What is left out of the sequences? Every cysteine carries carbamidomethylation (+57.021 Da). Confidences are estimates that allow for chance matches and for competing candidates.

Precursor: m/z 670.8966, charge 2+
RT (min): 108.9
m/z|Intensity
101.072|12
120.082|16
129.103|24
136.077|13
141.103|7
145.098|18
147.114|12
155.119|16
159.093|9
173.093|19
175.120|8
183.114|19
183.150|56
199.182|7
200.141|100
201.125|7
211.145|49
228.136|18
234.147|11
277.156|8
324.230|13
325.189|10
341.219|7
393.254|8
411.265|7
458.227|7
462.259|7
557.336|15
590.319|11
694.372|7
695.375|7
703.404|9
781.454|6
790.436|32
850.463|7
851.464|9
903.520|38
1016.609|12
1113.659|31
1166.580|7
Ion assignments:
ion	m/z
a(2)	200.141
internal-LP-CO	183.150
internal-LP	211.145
y(8)	903.520
y(7)	790.436
y(10)	1113.659
y(1)-H2O	129.103
internal-LS-H2O	183.114
b(2)	228.136
y(10)^2+	557.336
internal-LPL	324.230
y(9)	1016.609
imm Q	101.072
y(1)	147.114
y(5)	590.319
y(2)	234.147
b(3)	325.189
y(6)	703.404
internal-LS	201.125
internal-PLLS	411.265
internal-SIQE	458.227
y(4)	462.259
Assignment: NLPLLSIQEVSK
Est. probability: 0.99
Chemical formula: C60H105N15O19; Precursor error: +5.6 ppm; Taxon: Candida albicans; Order not fixed by the main ion series: N1-L2, E9-V10

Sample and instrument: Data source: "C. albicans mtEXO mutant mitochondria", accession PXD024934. Taxon: Candida albicans. Conditions of this sample: material: isolated mitochondria; extract: FASP trypsin digest. Proteins were subjected to digestion with trypsin. Mass spectrometer: LTQ Orbitrap Elite. Fragmentation method: HCD.